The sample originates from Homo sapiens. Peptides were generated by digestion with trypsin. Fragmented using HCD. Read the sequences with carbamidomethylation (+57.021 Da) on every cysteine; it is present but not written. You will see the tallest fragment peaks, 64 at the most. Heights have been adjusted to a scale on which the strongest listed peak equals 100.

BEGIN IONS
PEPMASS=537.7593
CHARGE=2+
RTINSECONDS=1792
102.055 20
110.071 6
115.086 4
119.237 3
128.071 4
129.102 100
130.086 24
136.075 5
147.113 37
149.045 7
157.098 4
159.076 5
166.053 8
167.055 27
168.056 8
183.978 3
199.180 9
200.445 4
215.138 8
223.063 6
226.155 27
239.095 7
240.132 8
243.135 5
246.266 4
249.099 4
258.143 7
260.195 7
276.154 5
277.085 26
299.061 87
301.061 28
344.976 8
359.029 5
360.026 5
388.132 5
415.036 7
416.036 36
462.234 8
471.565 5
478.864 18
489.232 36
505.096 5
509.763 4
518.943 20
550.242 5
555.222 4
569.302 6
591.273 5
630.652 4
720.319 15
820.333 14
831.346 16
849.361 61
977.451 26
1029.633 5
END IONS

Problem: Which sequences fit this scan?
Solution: PKEEEWEK - 0.99

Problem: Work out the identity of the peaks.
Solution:
  147.11 y(1)
  276.15 y(2)
  462.23 y(3)
  591.27 y(4)
  720.32 y(5)
  849.36 y(6)
  977.45 y(7)
  489.23 y(7)²⁺
  226.16 b(2)
  129.10 y(1)-H2O
  130.09 y(1)-NH3
  258.14 y(2)-H2O
  831.35 y(6)-H2O
  388.13 internal EEE
  102.06 imm. E

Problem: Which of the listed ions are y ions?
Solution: y1, y2, y3, y4, y5, y6 and y7.

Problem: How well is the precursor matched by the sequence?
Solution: The m/z calculates to 537.7587, so the error is +1.0 ppm.

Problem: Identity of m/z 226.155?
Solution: m/z 226.155 = b(2); the first 2 residues (PK), charge 1+.

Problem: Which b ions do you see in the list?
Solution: b2.